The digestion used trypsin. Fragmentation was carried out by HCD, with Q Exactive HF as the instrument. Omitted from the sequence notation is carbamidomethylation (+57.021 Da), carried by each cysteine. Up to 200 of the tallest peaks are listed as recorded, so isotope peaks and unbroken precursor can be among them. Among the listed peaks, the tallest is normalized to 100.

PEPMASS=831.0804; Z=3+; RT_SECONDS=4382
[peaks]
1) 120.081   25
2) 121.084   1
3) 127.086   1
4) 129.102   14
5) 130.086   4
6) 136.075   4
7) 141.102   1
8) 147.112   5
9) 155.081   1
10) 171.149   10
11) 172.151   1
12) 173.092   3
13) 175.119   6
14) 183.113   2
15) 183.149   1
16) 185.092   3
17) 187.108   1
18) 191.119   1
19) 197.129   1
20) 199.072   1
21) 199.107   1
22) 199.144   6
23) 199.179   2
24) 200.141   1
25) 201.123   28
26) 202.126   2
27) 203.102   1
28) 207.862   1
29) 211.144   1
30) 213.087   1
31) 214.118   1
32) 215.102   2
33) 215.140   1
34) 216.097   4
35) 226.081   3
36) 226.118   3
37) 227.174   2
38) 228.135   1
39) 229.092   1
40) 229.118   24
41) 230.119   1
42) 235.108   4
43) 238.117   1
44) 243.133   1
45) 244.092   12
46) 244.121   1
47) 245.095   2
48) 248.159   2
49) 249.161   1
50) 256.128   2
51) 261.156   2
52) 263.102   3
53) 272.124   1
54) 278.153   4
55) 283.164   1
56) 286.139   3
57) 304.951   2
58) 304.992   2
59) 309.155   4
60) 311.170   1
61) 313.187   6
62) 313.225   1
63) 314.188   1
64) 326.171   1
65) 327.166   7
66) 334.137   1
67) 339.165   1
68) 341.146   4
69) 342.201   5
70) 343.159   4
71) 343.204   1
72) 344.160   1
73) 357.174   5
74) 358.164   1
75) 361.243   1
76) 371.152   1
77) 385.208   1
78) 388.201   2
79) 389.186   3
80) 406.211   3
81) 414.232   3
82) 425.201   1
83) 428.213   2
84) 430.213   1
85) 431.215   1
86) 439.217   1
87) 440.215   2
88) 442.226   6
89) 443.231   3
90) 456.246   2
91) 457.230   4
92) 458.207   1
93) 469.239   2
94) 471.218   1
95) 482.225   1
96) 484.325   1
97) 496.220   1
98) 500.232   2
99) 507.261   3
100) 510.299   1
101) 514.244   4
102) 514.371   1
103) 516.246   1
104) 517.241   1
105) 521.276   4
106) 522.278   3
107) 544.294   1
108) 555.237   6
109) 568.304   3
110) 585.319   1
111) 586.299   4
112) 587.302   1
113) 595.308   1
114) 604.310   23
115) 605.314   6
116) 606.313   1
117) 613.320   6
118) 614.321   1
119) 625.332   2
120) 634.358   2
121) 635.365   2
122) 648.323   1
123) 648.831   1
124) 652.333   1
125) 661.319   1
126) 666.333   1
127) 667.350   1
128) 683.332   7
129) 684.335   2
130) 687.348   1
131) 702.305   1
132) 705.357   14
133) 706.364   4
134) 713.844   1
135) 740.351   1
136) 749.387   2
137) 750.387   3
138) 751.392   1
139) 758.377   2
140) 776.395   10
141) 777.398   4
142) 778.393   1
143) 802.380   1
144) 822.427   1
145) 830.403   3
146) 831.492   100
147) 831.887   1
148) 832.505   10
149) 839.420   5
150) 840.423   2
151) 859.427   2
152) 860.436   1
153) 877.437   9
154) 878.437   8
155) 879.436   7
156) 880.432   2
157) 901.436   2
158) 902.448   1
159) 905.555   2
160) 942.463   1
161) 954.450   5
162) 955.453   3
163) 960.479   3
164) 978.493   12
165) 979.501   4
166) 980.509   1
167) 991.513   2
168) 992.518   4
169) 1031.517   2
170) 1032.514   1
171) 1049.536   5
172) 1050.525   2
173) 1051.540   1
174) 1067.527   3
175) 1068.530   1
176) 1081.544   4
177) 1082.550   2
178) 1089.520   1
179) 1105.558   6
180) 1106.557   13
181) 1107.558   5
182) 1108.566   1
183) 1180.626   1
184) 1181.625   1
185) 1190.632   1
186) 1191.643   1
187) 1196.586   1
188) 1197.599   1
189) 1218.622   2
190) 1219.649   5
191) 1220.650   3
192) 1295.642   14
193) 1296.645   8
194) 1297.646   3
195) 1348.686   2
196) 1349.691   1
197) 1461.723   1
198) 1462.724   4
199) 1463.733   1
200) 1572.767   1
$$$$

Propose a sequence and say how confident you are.
DLLN(deam)GVKPQDVDFATTATPTQMK
Confidence: 0.98

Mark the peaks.
147.112: y1, 278.153: y2, 406.211: y3, 507.261: y4, 604.310: y5, 705.357: y6, 776.395: y7, 877.437: y8, 439.217: y8²⁺, 978.493: y9, 1049.536: y10, 1196.586: y11, 229.118: b2, 342.201: b3, 457.230: b4, 514.244: b5, 613.320: b6, 1081.544: b10, 1180.626: b11, 1295.642: b12, 648.323: b12²⁺, 129.102: y1-H2O, 130.086: y1-NH3, 388.201: y3-H2O, 389.186: y3-NH3, 586.299: y5-H2O, 687.348: y6-H2O, 758.377: y7-H2O, 859.427: y8-H2O, 430.213: y8-H2O²⁺, 960.479: y9-H2O, 1031.517: y10-H2O, 595.308: b6-H2O, 201.123: a2, 585.319: a6, 155.081: internal AT-H2O, 173.092: internal AT, 185.092: internal TT-H2O, 187.108: internal DV-CO, 199.107: internal TP, 199.179: internal LL-CO, 203.102: internal TT, 215.102: internal DV, 216.097: internal QD-CO, 226.118: internal PQ, 227.174: internal LL, 235.108: internal DF-CO, 244.092: internal QD, 263.102: internal DF, 272.124: internal N(deam)GV, 286.139: internal LN(deam)G, 309.155: internal PTQ-H2O, 327.166: internal PTQ, 334.137: internal DFA, 341.146: internal PQD, 343.159: internal QDV, 385.208: internal LN(deam)GV, 428.213: internal TPTQ, 440.215: internal PQDV, 458.207: internal PTQM, 469.239: internal KPQD, 555.237: internal PQDVD, 702.305: internal PQDVDF, 120.081: imm F, 121.084: imm F 13C, 202.126: a2 13C, 230.119: b2 13C, 245.095: internal QD 13C, 343.204: b3 13C, 344.160: internal QDV 13C, 587.302: y5-H2O 13C, 605.314: y5 13C, 606.313: y5 13C2, 614.321: b6 13C, 706.364: y6 13C, 777.398: y7 13C, 860.436: y8-H2O 13C, 878.437: y8 13C, 879.436: y8 13C2, 880.432: y8 13C3, 979.501: y9 13C, 980.509: y9 13C2, 1032.514: y10-H2O 13C, 1082.550: b10 13C, 1181.625: b11 13C, 1197.599: y11 13C, 1296.645: b12 13C, 1297.646: b12 13C2